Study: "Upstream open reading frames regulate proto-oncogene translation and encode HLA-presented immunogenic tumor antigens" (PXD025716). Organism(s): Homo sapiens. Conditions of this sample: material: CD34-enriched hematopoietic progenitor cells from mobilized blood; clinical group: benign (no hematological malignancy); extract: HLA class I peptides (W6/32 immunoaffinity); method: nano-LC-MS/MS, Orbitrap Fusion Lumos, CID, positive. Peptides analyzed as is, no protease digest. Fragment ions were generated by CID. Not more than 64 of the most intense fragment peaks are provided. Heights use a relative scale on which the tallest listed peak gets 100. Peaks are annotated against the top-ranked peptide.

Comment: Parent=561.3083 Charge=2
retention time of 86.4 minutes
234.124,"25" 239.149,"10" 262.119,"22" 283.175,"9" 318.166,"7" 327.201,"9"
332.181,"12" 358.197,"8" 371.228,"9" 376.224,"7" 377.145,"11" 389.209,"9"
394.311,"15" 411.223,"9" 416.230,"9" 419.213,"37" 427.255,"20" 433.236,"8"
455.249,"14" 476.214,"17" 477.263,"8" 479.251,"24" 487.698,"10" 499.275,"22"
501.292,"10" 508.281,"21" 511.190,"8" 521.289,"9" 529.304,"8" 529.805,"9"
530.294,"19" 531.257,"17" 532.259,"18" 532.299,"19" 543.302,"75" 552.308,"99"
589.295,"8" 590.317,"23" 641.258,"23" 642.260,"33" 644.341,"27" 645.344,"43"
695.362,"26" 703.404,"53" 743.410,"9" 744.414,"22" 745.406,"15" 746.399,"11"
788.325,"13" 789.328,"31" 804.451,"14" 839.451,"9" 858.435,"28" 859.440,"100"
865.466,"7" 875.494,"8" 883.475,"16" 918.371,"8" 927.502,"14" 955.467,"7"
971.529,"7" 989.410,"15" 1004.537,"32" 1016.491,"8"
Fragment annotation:
y3	318.166
y4	419.213
b4	427.255
y5	532.299
p-H2O 2+	552.308
b5	590.317
y6	695.362
b6	703.404
b7	804.451
b8	875.494
b9	1004.537
Candidates: {"AILEYLTAEV": "99%"}
Monoisotopic mass: 1120.6016 Da
Matched intensity: 27%
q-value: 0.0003
Measured neutral mass: 1120.602 Da
Residues whose order the peaks leave open: A1-E4